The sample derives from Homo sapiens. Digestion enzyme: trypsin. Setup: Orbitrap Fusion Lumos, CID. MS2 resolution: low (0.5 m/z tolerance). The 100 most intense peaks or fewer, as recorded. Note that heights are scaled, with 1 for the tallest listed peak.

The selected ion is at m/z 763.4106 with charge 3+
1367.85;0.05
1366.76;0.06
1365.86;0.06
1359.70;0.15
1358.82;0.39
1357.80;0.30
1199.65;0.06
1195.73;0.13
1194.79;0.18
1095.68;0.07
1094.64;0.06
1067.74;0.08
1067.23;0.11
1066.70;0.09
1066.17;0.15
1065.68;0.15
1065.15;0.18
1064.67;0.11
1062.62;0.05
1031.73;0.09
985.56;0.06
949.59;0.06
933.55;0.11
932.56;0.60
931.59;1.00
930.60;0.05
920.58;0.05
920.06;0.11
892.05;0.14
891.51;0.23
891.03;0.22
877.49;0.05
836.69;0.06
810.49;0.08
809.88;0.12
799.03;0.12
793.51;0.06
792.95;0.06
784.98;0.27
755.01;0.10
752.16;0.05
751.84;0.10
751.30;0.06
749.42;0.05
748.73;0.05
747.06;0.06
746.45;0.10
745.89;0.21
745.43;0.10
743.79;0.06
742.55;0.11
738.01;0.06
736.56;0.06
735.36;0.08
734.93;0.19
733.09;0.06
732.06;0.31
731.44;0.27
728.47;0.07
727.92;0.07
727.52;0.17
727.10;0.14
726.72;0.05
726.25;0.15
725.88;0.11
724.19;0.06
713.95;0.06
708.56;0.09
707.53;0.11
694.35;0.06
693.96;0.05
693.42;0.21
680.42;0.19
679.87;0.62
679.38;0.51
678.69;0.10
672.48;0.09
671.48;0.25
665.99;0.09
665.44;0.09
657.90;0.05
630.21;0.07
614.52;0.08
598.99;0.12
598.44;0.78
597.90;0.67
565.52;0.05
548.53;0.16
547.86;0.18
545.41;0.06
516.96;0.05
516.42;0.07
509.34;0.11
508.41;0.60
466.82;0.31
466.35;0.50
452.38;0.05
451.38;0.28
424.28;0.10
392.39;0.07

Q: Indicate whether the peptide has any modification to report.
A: Yes - a TMTpro tag on the N-terminus and a TMTpro tag on K14.

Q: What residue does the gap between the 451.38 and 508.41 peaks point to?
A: The match is glycine (G): gap 57.03, residue mass 57.02.

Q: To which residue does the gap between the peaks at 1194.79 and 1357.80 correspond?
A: That is a gap of 163.01, so it matches tyrosine (Y) (residue mass 163.06).

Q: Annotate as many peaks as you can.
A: 451.38 -> y1, 508.41 -> y2, 671.48 -> y3, 931.59 -> y5, 466.35 -> y5 2+, 1094.64 -> y6, 547.86 -> y6 2+, 392.39 -> b1, 1031.73 -> b7, 516.42 -> b7 2+, 1194.79 -> b8, 597.90 -> b8 2+, 1357.80 -> b9, 679.38 -> b9 2+, 891.03 -> b12 2+, 665.44 -> a4, 693.42 -> b4 or y8 2+, 452.38 -> y1 iso1, 509.34 -> y2 iso1, 672.48 -> y3 iso1, 932.56 -> y5 iso1, 1195.73 -> b8 iso1

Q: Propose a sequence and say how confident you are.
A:
1) (tmtpro)-SPGFPLQYYPYYGK(tmtpro): high, 99%

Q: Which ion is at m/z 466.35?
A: m/z 466.35 is y5 2+: the last 5 residues (PYYGK), charge 2+.

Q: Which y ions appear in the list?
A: y1, y2, y3, y5 and y6.

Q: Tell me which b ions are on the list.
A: b1, b7, b8, b9 and b12.